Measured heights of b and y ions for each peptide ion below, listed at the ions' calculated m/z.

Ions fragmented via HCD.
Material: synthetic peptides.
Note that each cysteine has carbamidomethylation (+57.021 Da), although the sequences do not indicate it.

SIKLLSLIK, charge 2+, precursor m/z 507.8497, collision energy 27
147.1128	25	y1
201.1234	19	b2
260.1969	8	y2
329.2183	4	b3
373.2809	2	y3
407.7917	100	y7 2+
442.3024	13	b4
460.3130	11	y4
464.3337	7	y8 2+
555.3865	11	b5
573.3970	22	y5
642.4185	3	b6
686.4811	39	y6
755.5026	9	b7
814.5760	45	y7
868.5866	5	b8

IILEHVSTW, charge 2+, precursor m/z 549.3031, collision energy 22
205.0972	31	y1
227.1754	41	b2
306.1448	14	y2
340.2595	3	b3
393.1768	3	y3
436.2191	3	y7 2+
492.2453	1	y4
492.7611	2	y8 2+
606.3610	3	b5
629.3042	3	y5
705.4294	8	b6
758.3468	8	y6
792.4614	12	b7
871.4308	100	y7
893.5091	20	b8
984.5149	13	y8

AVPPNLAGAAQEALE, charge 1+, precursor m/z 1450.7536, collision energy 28
592.3453	2	b6
663.3824	5	b7
720.4039	2	b8
788.3785	2	y8
791.4410	8	b9
859.4156	2	y9
862.4781	7	b10
990.5367	4	b11
1119.5793	5	b12
1183.5953	4	y12
1190.6165	7	b13
1280.6481	100	y13
1303.7004	5	b14